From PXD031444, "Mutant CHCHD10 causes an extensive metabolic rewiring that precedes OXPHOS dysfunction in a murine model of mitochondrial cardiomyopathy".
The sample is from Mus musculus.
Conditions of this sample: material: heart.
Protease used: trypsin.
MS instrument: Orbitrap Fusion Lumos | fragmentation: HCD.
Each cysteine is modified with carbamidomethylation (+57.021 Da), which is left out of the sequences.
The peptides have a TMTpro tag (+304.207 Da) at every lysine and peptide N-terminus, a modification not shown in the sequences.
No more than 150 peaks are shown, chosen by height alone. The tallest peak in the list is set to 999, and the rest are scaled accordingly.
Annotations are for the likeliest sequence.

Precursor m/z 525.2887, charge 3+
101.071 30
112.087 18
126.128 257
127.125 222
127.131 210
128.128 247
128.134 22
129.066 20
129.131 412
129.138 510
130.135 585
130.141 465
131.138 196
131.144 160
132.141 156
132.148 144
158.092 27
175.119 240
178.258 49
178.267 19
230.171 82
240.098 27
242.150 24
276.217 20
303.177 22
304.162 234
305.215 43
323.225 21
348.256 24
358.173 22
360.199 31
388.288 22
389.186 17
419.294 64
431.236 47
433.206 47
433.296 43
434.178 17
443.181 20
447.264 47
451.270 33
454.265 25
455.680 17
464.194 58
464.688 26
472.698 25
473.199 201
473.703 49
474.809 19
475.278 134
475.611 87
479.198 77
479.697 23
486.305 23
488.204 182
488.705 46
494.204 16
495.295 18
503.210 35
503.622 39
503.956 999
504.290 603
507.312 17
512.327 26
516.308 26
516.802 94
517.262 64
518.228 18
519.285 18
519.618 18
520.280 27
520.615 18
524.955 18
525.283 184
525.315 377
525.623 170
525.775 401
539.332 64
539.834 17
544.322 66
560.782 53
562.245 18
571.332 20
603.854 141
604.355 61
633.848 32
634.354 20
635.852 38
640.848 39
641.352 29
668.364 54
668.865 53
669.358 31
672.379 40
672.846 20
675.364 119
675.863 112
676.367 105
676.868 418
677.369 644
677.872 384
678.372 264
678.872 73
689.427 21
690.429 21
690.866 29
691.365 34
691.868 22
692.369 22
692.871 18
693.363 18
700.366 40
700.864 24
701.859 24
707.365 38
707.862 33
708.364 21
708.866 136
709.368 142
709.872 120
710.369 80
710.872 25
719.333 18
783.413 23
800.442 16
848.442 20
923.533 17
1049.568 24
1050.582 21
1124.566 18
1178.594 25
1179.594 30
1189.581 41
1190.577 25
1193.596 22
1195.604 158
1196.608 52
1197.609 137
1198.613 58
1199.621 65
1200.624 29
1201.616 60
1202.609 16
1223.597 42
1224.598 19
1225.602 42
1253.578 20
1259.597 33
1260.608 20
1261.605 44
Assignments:
175.119  y1
304.162  y2
433.206  y3
562.245  y4
433.296  b2(2+)
571.332  b4(2+)
635.852  b5(2+)
700.366  b6(2+)
158.092  y1-17
1124.566  y6-17
691.365  b6-18(2+)
503.956  precursor-64(3+)
519.285  precursor-18(3+)
101.071  immonium Q
112.087  immonium R-17
305.215  cleaved tag
126.128  tag reporter
127.125  tag reporter
127.131  tag reporter
128.128  tag reporter
128.134  tag reporter
129.131  tag reporter
129.138  tag reporter
130.135  tag reporter
130.141  tag reporter
131.138  tag reporter
131.144  tag reporter
132.141  tag reporter
132.148  tag reporter
504.290  precursor-64(3+) isotope
519.618  precursor-18(3+) isotope
691.868  b6-18(2+) isotope
692.369  b6-18(2+) 2nd isotope
692.871  b6-18(2+) 3rd isotope
700.864  b6(2+) isotope
Putative IDs: {"QKM(+15.99)EEER": 0.90}
Molecular formula: C53[13C]14H114N14[15N]4O22S; Calculated monoisotopic mass: 1572.8427 Da; Explained intensity: 44%; Backbone bonds with an ion: 5 of 6; Protein: Nexilin (Nexn, Q7TPW1); Protein's organism: Mus musculus; Neutral mass: 1572.844 Da